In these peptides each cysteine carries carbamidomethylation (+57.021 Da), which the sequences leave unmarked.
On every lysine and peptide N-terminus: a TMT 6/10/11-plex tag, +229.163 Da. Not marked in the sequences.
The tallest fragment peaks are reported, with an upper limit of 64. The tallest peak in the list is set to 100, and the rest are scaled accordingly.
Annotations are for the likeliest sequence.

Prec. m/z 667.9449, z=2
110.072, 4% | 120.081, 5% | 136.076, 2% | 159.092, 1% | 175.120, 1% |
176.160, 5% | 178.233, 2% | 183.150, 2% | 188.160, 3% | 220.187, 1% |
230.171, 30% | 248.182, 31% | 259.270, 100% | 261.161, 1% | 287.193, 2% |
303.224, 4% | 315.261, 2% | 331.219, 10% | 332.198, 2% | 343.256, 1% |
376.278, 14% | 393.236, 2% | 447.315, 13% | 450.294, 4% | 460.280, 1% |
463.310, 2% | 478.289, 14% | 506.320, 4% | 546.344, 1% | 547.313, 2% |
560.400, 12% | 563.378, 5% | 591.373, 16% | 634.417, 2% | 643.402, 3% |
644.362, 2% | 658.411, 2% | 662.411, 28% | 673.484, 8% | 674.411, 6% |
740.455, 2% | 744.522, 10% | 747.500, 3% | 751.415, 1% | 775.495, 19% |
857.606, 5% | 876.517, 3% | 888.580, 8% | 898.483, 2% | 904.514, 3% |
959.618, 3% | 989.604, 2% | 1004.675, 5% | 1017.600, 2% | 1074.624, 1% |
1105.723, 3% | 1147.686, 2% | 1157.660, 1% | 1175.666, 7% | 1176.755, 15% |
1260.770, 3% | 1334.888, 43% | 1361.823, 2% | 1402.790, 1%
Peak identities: 376.278 is y1; 447.315 is y2; 560.400 is y3; 673.484 is y4; 744.522 is y5; 857.606 is y6; 1004.675 is y7; 331.219 is b1; 478.289 is b2; 591.373 is b3; 662.411 is b4; 775.495 is b5; 888.580 is b6; 959.618 is b7; 460.280 is b2-H2O; 303.224 is a1; 450.294 is a2; 563.378 is a3; 634.417 is a4; 747.500 is a5; 1334.888 is parent; 332.198 is int(FLA); 120.081 is immonium F; 230.171 is intact tag
Assignment: TFLAIIAK (0.99)
Formula: C59[13C]8H113N11[15N]2O14; Protein match: Uncharacterized HTH-type transcriptional regulator YwhA (ywhA, P70993); Residues: 129-136; Organism: Bacillus subtilis; Neutral mass: 1333.875 Da; Order not fixed by the main ion series: none

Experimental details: Origin (species): Bacillus subtilis PY79. The proteins underwent trypsin digestion. Measured on Orbitrap Fusion.